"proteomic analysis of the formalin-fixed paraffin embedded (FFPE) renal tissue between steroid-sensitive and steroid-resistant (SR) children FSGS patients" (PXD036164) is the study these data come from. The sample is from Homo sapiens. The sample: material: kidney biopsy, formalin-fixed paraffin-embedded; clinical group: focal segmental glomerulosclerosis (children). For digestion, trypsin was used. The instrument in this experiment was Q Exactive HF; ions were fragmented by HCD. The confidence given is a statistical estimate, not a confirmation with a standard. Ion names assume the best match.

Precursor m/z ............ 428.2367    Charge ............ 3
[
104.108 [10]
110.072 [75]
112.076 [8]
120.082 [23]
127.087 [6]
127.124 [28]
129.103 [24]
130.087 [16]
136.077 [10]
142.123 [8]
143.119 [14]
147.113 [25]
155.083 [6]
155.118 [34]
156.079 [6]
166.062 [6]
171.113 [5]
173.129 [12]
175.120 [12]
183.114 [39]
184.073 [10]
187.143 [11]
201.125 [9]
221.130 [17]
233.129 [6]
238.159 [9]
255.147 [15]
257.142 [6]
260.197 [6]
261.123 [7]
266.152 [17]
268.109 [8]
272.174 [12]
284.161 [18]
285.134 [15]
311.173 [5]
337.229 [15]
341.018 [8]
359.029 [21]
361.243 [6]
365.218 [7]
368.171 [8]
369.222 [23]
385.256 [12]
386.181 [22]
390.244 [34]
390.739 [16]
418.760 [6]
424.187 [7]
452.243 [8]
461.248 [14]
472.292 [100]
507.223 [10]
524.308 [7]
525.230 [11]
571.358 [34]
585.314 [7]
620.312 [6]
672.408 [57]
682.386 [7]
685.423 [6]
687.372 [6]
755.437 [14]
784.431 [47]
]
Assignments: y_1+ (147.113); y_2+ (260.197); y_3+ (361.243); y_4+ (524.308); y_5+ (687.372); y_6+ (784.431); y_7++ (461.248); y_9++ (585.314); y_1-H2O+ (129.103); y_1-NH3+ (130.087); y_7-H2O++ (452.243); a_2+ (187.143); TFH-H2O internal (368.171); TFH internal (386.181); PYY internal (424.187); immonium H (110.072); immonium F (120.082); immonium Y (136.077)
Rank 1: ITFHPYYTIK
Probability correct: 99%
Modifications: none
Theoretical neutral mass: 1281.6758 Da
Mass error: +9.7 ppm
Share of listed intensity explained: 31%
Backbone bonds with an ion: 8 of 9
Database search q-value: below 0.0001
Order taken from the database: T2-F3